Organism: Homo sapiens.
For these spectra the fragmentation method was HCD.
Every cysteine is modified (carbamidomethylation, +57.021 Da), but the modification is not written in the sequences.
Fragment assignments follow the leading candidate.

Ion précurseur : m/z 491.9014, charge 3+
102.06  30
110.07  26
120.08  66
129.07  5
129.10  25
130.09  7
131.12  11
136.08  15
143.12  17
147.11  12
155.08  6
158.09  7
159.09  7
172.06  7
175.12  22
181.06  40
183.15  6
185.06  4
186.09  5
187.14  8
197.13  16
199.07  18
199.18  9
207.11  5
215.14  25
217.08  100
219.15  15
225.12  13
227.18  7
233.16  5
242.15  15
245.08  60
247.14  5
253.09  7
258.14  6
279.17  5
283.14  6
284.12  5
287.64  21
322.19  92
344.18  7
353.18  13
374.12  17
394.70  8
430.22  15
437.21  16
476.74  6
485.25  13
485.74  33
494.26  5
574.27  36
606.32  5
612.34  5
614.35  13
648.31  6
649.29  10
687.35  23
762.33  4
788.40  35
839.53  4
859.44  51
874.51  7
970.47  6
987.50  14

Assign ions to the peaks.
175.12 y(1) +R, 322.19 y(2) +F, 437.21 y(3) +D, 574.27 y(4) +H, 287.64 y(4)++, 687.35 y(5) +L, 344.18 y(5)++, 788.40 y(6) +T, 394.70 y(6)++, 859.44 y(7) +A, 430.22 y(7)++, 987.50 y(8) +Q, 245.08 b(2) +DE, 374.12 b(3) +E, 158.09 y(1)-NH3, 970.47 y(8)-NH3, 485.25 y(8)-H2O++, 485.74 y(8)-NH3++, 606.32 y(10)-H2O++, 217.08 a(2), 187.14 internal TL-CO, 197.13 internal TL-H2O, 215.14 internal TL, 242.15 internal LQ, 253.09 internal HD, 102.06 Imm-E, 110.07 Imm-H, 120.08 Imm-F

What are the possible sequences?
1) DEELQATLHDFR	0.99